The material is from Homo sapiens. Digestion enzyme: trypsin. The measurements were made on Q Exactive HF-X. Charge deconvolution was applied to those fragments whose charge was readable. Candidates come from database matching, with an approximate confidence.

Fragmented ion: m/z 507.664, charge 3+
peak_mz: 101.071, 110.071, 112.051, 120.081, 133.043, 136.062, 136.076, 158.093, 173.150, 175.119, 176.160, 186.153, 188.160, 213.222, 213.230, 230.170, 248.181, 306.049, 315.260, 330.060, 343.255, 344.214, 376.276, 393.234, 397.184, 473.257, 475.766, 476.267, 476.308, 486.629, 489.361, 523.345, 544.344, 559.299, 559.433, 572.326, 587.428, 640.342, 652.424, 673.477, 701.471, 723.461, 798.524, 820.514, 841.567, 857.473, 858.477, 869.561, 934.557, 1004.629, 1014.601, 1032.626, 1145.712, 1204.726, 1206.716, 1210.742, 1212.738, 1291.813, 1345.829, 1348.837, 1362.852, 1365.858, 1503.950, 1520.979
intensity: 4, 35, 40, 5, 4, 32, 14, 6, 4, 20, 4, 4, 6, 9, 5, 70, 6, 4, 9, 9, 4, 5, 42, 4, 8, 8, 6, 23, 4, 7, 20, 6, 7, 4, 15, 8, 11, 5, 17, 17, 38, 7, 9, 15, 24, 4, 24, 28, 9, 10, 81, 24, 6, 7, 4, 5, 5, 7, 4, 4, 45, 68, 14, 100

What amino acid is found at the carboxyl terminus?
Lysine (K)

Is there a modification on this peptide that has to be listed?
Yes. On the peptide: a TMT 6/10/11-plex tag on the N-terminus, a TMT 6/10/11-plex tag on K1 and a TMT 6/10/11-plex tag on K7.

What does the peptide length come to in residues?
7 residues.

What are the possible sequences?
[TMT6plex]-K[TMT6plex]NPAYLK[TMT6plex], 0.99

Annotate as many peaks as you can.
1520.979 precursor
230.170 cleaved tag
376.276 y1
701.471 b2
869.561 b4
841.567 a4
1032.626 b5
489.361 y2
673.477 a2
652.424 y3
559.433 a1
820.514 y5
136.076 imm(Y)
587.428 b1
1004.629 a5
798.524 b3
934.557 y6
723.461 y4
1145.712 b6

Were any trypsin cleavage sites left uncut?
1 found, after K1.

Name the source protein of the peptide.
Inactive rhomboid protein 2 (RHBDF2, Q6PJF5), residues 81 to 87.